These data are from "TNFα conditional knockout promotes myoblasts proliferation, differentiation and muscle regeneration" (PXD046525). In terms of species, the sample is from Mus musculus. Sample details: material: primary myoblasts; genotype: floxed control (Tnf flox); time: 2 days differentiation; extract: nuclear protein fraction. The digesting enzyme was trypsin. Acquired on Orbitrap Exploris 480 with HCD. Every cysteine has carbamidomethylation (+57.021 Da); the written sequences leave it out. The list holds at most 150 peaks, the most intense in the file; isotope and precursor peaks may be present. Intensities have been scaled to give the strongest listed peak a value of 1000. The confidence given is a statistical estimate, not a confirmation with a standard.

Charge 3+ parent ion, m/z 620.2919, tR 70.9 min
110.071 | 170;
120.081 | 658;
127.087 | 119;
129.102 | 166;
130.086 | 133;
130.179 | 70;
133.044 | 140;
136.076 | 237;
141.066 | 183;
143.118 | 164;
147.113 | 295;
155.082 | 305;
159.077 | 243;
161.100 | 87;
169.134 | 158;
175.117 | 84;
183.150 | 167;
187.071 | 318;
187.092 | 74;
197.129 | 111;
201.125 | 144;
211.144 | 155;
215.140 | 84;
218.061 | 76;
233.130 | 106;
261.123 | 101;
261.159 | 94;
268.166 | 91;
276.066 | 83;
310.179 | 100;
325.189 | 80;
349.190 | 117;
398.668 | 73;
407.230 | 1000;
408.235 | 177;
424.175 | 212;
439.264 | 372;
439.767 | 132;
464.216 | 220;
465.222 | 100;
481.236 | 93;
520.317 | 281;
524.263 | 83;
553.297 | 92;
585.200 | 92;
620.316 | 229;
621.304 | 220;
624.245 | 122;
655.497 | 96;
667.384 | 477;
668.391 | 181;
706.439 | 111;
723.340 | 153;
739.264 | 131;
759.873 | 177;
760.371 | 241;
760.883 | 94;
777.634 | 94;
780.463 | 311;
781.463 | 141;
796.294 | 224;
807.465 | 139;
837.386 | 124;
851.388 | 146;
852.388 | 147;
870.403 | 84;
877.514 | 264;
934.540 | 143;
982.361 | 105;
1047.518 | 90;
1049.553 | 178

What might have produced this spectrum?
GEPGPPDCDGPLFLPYK
Posterior probability: 90%

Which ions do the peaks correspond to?
147.113: y1, 310.179: y2, 407.230: y3, 520.317: y4, 667.384: y5, 780.463: y6, 877.514: y7, 439.264: y7++, 934.540: y8, 1049.553: y9, 759.873: y13++, 187.071: b2, 982.361: b10, 129.102: y1-H2O, 130.086: y1-NH3, 159.077: a2, 127.087: internal-PG-CO, 155.082: internal-PG, 183.150: internal-PL-CO, 211.144: internal-PL, 233.130: internal-PY-CO, 261.123: internal-PY, 261.159: internal-LF, 268.166: internal-GPL, 276.066: internal-DC, 349.190: internal-PGPP, 464.216: internal-PGPPD, 585.200: internal-PPDCD, 624.245: internal-PGPPDC, 120.081: imm F, 133.044: imm C(cam), 136.076: imm Y, 408.235: y3 isotope, 439.767: y7++ isotope, 465.222: internal-PGPPD isotope, 668.391: y5 isotope, 760.371: y13++ isotope, 781.463: y6 isotope